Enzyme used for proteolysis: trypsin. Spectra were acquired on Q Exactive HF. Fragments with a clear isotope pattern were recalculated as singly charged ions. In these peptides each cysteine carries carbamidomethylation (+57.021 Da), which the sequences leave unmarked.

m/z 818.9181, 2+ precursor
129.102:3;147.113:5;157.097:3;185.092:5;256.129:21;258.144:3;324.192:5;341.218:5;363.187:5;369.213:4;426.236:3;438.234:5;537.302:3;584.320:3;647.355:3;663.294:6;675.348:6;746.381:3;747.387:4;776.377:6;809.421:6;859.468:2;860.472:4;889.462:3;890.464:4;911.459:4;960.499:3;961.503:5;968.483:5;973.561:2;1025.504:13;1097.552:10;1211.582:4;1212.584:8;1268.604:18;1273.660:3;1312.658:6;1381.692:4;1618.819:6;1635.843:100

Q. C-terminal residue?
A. Lysine, written K.

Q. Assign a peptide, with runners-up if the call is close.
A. SPAIGWGGPGGYVYQK [0.90]

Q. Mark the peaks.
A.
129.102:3 [y1-18];147.113:5 [y1];157.097:3 [a2];185.092:5 [b2];256.129:21 [b3];258.144:3 [y2-17];324.192:5 [unknown];341.218:5 [a4];363.187:5 [unknown];369.213:4 [b4];426.236:3 [b5];438.234:5 [y3];537.302:3 [y4];584.320:3 [unknown];647.355:3 [unknown];663.294:6 [unknown];675.348:6 [unknown];746.381:3 [unknown];747.387:4 [unknown];776.377:6 [unknown];809.421:6 [unknown];859.468:2 [unknown];860.472:4 [unknown];889.462:3 [unknown];890.464:4 [unknown];911.459:4 [y8];960.499:3 [unknown];961.503:5 [unknown];968.483:5 [y9];973.561:2 [unknown];1025.504:13 [y10];1097.552:10 [unknown];1211.582:4 [y11];1212.584:8 [unknown];1268.604:18 [y12];1273.660:3 [unknown];1312.658:6 [unknown];1381.692:4 [y13];1618.819:6 [unknown];1635.843:100 [unknown]